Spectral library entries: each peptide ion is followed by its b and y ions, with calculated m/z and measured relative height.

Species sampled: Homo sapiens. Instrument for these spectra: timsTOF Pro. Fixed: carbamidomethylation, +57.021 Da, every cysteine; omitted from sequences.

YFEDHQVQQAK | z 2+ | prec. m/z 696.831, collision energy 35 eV
1175.512 = 25 = b9
1082.522 = 46 = y9
1047.453 = 37 = b8
953.480 = 45 = y8
919.394 = 27 = b7
838.453 = 47 = y7
820.326 = 53 = b6
701.394 = 22 = y6
692.267 = 67 = b5
573.336 = 97 = y5
474.267 = 100 = y4

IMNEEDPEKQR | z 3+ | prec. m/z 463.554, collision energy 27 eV
1144.523 = 12 = y9
1030.480 = 14 = y8
958.382 = 2 = b8
901.437 = 20 = y7
772.395 = 26 = y6
657.368 = 100 = y5
638.285 = 30 = y10 2+
572.765 = 29 = y9 2+
560.315 = 25 = y4
515.744 = 34 = y8 2+
431.272 = 22 = y3
386.701 = 29 = y6 2+
329.188 = 38 = y5 2+

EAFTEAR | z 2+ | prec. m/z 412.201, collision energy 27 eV
694.352 = 73 = y6
623.315 = 78 = y5
476.246 = 100 = y4
449.203 = 45 = b4
375.199 = 34 = y3
246.156 = 39 = y2

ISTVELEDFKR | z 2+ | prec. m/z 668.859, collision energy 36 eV
1223.627 = 100 = y10
1136.595 = 27 = y9
1035.547 = 16 = y8
936.479 = 38 = y7
807.436 = 25 = y6
694.352 = 49 = y5
565.309 = 68 = y4
530.282 = 36 = b5
450.282 = 16 = y3
303.214 = 53 = y2

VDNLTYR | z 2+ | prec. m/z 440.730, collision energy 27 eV
781.384 = 100 = y6
666.357 = 99 = y5
552.314 = 38 = y4
439.230 = 36 = y3
338.182 = 14 = y2
329.146 = 14 = b3
215.103 = 25 = b2

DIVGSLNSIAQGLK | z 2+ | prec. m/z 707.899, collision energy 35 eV
1186.679 = 45 = y12
1087.611 = 40 = y11
1030.589 = 34 = y10
943.557 = 100 = y9
830.473 = 54 = y8
786.399 = 70 = b8
716.430 = 43 = y7
699.367 = 30 = b7
629.398 = 21 = y6
585.324 = 27 = b6
516.314 = 50 = y5
472.240 = 33 = b5
445.277 = 66 = y4

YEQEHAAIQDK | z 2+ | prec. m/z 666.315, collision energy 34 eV
1070.490 = 42 = b9
1039.517 = 100 = y9
911.458 = 62 = y8
829.348 = 35 = b7
782.416 = 41 = y7
645.357 = 48 = y6
574.320 = 71 = y5
550.214 = 42 = b4
503.282 = 53 = y4
262.140 = 53 = y2

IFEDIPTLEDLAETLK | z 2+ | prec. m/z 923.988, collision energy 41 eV
1342.746 = 54 = y12
1229.662 = 69 = y11
1132.610 = 21 = y10
1031.562 = 44 = y9
918.478 = 34 = y8
674.408 = 52 = y6
618.313 = 77 = b5
505.229 = 100 = b4
390.202 = 67 = b3

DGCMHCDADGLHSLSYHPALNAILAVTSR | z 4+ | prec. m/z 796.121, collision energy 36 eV
1268.544 = 46 = b23 2+
1062.307 = 43 = b9
1057.636 = 59 = y10
978.875 = 87 = b17 2+
944.552 = 85 = y9
907.002 = 38 = y17 2+
876.243 = 35 = b7
830.509 = 65 = y8
828.814 = 100 = b15 2+
759.472 = 49 = y7
646.388 = 60 = y6
601.186 = 47 = b5
533.304 = 59 = y5
462.267 = 25 = y4